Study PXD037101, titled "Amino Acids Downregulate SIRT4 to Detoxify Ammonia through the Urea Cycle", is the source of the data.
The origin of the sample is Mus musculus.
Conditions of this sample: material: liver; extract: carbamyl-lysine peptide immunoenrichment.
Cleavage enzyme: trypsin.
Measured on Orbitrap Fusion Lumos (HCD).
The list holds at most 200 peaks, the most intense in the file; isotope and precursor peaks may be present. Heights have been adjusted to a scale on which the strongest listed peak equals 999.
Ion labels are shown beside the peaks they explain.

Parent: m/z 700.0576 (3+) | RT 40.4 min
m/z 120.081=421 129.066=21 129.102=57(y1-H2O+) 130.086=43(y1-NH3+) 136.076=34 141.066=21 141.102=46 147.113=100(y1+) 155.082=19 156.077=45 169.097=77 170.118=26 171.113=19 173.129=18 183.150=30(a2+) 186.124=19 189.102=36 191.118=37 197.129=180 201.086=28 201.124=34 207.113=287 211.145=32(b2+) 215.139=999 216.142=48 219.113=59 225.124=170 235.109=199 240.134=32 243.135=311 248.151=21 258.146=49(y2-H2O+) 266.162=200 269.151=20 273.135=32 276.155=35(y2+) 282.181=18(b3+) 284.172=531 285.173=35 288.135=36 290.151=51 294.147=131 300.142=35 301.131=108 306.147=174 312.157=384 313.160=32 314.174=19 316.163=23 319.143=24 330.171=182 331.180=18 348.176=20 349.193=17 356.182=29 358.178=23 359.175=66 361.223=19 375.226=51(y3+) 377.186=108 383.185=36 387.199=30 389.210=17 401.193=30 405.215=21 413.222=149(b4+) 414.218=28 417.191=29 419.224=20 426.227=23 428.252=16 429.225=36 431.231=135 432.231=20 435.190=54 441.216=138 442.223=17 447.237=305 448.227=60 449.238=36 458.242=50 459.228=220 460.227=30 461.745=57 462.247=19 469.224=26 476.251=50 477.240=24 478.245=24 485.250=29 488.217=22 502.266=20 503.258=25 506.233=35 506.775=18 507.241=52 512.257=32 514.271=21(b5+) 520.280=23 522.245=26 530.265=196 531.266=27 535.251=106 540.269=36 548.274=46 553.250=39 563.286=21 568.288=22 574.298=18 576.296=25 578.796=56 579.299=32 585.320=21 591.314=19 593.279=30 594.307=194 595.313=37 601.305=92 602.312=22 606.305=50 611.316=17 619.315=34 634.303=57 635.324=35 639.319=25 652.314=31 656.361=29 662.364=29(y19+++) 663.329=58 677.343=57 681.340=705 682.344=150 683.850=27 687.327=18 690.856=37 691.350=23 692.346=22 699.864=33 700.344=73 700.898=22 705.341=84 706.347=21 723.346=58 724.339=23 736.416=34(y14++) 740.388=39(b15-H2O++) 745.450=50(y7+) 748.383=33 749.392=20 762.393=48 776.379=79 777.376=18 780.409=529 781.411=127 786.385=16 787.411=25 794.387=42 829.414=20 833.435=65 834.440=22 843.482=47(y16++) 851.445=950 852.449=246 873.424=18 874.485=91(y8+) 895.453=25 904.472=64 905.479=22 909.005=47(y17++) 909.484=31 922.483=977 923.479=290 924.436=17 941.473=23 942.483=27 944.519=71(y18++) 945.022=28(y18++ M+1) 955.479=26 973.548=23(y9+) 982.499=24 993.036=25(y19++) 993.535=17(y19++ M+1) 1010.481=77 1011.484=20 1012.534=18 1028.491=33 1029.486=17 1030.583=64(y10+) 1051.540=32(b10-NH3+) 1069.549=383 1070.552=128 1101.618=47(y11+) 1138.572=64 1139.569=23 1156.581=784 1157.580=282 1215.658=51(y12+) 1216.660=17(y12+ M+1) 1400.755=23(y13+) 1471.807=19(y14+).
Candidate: IPAMTIAK(cam)NAGVEGSLIVEK (confidence 0.40)
Measured neutral mass: 2097.151 Da